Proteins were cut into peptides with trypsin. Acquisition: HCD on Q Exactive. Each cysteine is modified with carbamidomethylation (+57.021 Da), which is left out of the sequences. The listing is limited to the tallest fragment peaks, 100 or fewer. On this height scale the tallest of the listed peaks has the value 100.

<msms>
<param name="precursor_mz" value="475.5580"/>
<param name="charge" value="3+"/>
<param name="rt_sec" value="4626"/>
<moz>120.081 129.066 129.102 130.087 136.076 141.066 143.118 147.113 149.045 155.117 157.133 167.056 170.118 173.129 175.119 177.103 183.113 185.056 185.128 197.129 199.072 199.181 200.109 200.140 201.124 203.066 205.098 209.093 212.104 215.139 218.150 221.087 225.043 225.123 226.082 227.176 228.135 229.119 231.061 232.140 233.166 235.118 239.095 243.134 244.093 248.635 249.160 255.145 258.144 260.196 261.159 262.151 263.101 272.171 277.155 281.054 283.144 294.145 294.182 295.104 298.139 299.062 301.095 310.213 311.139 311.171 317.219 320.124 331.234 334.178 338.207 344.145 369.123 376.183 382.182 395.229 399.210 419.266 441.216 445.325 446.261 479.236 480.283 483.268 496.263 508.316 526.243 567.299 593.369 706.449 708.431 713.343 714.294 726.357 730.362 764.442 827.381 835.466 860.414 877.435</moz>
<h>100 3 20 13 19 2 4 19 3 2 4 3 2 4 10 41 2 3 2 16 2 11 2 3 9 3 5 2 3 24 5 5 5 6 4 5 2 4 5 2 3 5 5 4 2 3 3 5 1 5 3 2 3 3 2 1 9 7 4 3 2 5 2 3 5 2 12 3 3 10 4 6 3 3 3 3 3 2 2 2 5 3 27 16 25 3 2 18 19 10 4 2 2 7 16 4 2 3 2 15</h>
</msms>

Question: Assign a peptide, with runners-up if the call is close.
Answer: GFDDIFYAPHSR, probability 0.99

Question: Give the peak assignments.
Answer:
mz,ion
120.08,immonium F
177.10,a2
496.26,y4
136.08,immonium Y
567.30,y5
730.36,y6
877.44,y7
175.12,y1
344.15,internal DDI
205.10,b2
248.64,y4++
479.24,y4-NH3
382.18,y3-NH3
399.21,y3
320.12,b3
262.15,y2
200.11,y3++
713.34,y6-NH3